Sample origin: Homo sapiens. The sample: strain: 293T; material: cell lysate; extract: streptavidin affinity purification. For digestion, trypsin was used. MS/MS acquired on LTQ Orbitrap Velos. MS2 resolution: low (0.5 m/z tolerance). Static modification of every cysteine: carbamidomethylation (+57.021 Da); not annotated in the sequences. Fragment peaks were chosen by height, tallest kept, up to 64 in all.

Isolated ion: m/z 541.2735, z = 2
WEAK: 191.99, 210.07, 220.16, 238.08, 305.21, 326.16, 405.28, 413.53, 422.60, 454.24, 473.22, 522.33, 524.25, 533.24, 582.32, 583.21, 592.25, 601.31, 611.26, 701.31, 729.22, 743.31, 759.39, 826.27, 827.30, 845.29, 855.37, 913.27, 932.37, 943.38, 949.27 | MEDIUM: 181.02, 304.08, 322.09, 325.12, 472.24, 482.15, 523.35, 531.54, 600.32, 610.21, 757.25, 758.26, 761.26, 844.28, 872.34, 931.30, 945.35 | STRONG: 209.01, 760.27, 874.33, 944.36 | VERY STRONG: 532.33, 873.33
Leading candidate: HALCQFSSK[Label:2H(4)], 99%
PTMs: a SILAC label on K9
Formula: C46H68[2H]4N14O14S
Calculated mass: 1080.5324 Da
Mass error: +0.0 ppm
Backbone bonds with an ion: 8 of 8
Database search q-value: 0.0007
Source protein: Interferon-induced GTP-binding protein Mx2 (MX2, P20592)
Taxon: Homo sapiens
Neutral mass: 1080.532 Da
Order taken from the database: none
Ions assigned: a2 = 181.02, b2-17 = 191.99, b2 = 209.01, y2 = 238.08, b3-18 = 304.08, b3 = 322.09, y3 = 325.12, y4 = 472.24, y4 iso1 = 473.22, b4 = 482.15, precursor-18^2+ = 532.33, y5 = 600.32, y5 iso1 = 601.31, b5 = 610.21, b5 iso1 = 611.26, a6 = 729.22, b6 = 757.25, b6 iso1 = 758.26, y6 = 760.27, y6 iso1 = 761.26, b7-18 = 826.27, b7 = 844.28, b7 iso1 = 845.29, y7-18 = 855.37, y7 = 873.33, y7 iso1 = 874.33, b8-18 = 913.27, b8 = 931.30, b8 iso1 = 932.37, y8 = 944.36, y8 iso1 = 945.35